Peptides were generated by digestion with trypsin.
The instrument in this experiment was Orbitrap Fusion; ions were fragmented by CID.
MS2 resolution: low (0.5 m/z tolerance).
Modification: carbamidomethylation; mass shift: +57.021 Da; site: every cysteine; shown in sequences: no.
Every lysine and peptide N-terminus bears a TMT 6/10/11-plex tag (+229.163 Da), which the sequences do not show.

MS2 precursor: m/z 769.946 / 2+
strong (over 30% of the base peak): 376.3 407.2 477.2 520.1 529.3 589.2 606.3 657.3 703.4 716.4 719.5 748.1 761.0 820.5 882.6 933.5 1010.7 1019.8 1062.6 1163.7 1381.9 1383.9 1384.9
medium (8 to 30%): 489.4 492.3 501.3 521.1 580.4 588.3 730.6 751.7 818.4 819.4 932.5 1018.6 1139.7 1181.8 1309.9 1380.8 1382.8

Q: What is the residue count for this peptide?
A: 9 amino acid residues.

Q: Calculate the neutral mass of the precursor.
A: The neutral mass is 1537.877 Da, from (m/z − 1.00728) × 2.

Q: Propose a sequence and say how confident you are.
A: GLEQYLETK, 99%

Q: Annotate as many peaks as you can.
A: 376.3 -> y1, 477.2 -> y2, 606.3 -> y3, 719.5 -> y4, 882.6 -> y5, 1010.7 -> y6, 1139.7 -> y7, 529.3 -> b3, 657.3 -> b4, 820.5 -> b5, 933.5 -> b6, 1062.6 -> b7, 1163.7 -> b8, 588.3 -> y3-H2O, 501.3 -> a3, 761.0 -> parent-H2O++

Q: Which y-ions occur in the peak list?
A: y1, y2, y3, y4, y5, y6 and y7.

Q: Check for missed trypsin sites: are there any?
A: No.

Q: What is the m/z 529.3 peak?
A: The peak at m/z 529.3 is assigned to b3, which represents the first 3 residues (GLE), charge 1+.

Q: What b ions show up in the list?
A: b3, b4, b5, b6, b7 and b8.